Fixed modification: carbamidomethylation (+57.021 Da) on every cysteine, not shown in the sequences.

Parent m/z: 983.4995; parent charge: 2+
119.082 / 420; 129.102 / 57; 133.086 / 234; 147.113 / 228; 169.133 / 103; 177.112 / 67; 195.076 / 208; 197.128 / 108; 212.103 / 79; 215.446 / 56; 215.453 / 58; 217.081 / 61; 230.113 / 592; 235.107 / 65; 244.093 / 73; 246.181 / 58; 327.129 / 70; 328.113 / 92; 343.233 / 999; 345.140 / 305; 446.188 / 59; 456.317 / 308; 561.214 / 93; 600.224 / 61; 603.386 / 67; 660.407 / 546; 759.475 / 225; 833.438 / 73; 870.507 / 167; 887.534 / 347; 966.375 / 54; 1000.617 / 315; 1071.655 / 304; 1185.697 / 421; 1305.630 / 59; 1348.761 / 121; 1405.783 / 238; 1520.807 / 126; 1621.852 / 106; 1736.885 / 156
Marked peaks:
y1 +K	147.113
y2 +V	246.181
y3 +P	343.233
y4 +L	456.317
y5 +F	603.386
y6 +G	660.407
y7 +V	759.475
y8 +Q	887.534
y9 +I	1000.617
y10 +A	1071.655
y11 +N	1185.697
y12 +Y	1348.761
y13 +G	1405.783
y14 +D	1520.807
y15 +T	1621.852
y16 +D	1736.885
b2 +TQ	230.113
b3 +D	345.140
b4 +T	446.188
b5 +D	561.214
b9	966.375
y1-H2O	129.102
y8-NH3	870.507
b2-H2O	212.103
b3-H2O	327.129
b3-NH3	328.113
b6-H2O	600.224
internal PV-CO	169.133
internal PV	197.128
internal DT	217.081
internal QD	244.093
Putative IDs:
1. TQDTDGYNAIQVGFLPVK, probability 99%
Modified residues: none
Calculated mass: 1964.9844 Da
Precursor mass error: +0.0 ppm
Backbone bonds with an ion: 16 of 17
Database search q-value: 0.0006
Species: Synechocystis sp.
Measured neutral mass: 1964.984 Da

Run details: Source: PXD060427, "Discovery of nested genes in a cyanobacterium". Biological source: Synechocystis sp. PCC 6803. Experimental condition: strain: PCC 6803; material: cells; genotype: wild type with plasmid pVZ322S expressing Slr1079-3xFLAG; treatment: bait: Slr1079-3xFLAG; time: 24 h after rhamnose induction; medium: CD medium (high-density cultivation); extract: anti-FLAG co-immunoprecipitation eluate. Digestion: trypsin. For these measurements the instrument was Q Exactive HF. These are deconvoluted peaks, so an ion of higher charge, the precursor included, can appear at its 1+ m/z.